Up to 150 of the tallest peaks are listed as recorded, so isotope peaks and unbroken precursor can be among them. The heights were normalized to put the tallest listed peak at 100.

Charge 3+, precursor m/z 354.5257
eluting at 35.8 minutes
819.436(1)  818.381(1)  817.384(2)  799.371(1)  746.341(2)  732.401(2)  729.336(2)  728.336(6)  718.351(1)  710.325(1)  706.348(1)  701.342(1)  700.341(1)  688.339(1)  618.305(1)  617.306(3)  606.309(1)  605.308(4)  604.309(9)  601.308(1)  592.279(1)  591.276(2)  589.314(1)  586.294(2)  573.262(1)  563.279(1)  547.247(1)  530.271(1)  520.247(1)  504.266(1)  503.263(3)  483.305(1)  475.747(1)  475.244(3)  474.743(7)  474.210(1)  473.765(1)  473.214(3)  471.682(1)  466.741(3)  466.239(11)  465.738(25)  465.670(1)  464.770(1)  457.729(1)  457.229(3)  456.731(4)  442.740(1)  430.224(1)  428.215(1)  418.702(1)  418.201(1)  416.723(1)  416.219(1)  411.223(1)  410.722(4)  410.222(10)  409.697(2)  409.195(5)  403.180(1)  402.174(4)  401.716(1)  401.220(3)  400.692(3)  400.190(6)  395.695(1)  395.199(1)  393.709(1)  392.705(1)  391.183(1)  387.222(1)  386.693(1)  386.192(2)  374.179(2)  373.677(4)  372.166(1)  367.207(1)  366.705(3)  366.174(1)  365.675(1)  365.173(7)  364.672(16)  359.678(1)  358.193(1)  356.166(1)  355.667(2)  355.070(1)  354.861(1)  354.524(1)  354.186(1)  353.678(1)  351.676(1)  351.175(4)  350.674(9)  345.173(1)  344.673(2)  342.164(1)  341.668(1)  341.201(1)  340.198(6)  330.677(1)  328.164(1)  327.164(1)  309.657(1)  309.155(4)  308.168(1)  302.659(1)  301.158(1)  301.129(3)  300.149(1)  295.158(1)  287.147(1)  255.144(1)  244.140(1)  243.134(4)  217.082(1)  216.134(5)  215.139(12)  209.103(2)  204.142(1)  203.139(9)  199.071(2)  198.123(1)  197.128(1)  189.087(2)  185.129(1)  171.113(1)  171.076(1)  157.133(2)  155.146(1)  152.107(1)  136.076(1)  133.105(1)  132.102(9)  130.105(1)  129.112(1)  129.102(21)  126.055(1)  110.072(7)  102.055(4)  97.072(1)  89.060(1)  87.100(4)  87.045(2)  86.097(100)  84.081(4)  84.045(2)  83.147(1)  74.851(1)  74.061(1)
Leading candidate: LESKTYHAL (confident, 99%)
Formula: C48H76N12O15
Matched intensity: 66%
Protein: 26S proteasome non-ATPase regulatory subunit 11 (PSMD11, O00231)
Observed mass: 1060.555 Da
Residues whose order the peaks leave open: none
Fragment ions:
74.06 → Imm-T
84.05 → Imm-E-H2O
84.08 → Imm-K-NH3
86.10 → Imm-L/I
87.10 → Imm-L/I isotope
102.06 → Imm-E
110.07 → Imm-H
132.10 → y1
133.11 → y1 isotope
136.08 → Imm-Y
185.13 → y2-H2O
189.09 → internal ES-CO
198.12 → internal SK-H2O
199.07 → internal ES-H2O
203.14 → y2
204.14 → y2 isotope
209.10 → internal HA
215.14 → a2
216.13 → internal SK
217.08 → internal ES
243.13 → b2
244.14 → b2 isotope
301.13 → internal YH
302.66 → y5^2+
340.20 → y3
341.20 → y3 isotope
354.52 → precursor^3+
354.86 → precursor^3+ isotope
358.19 → y6-NH3^2+
366.71 → y6^2+
367.21 → y6^2+ isotope
372.17 → internal YHA
401.22 → y7-H2O^2+
402.17 → internal TYH
403.18 → internal TYH isotope
410.22 → y7^2+
410.72 → y7^2+ isotope
411.22 → y7^2+ 2nd isotope
430.22 → b7^2+
456.73 → b8-H2O^2+
457.23 → b8-H2O^2+ isotope
457.73 → b8-H2O^2+ 2nd isotope
465.74 → b8^2+
466.24 → b8^2+ isotope
466.74 → b8^2+ 2nd isotope
473.21 → internal TYHA
474.74 → y8^2+
475.24 → y8^2+ isotope
475.75 → y8^2+ 2nd isotope
503.26 → y4
504.27 → y4 isotope
530.27 → internal KTYH
586.29 → y5-H2O
604.31 → y5
605.31 → y5 isotope
606.31 → y5 2nd isotope
732.40 → y6
819.44 → y7

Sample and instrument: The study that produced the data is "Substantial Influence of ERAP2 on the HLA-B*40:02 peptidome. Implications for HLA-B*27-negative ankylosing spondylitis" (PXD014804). Species: Homo sapiens. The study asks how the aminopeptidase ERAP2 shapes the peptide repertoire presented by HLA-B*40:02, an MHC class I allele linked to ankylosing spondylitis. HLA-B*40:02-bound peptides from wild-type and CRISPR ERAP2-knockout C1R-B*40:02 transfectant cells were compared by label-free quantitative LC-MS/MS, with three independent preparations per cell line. Sample details: strain: HMy2.C1R transfected with HLA-B*40:02; material: B lymphoblastoid cells; extract: HLA class I-bound peptides (W6/32 immunoaffinity, acid elution). These are peptides measured without any protease digest. Spectra were recorded on Q Exactive using HCD fragmentation.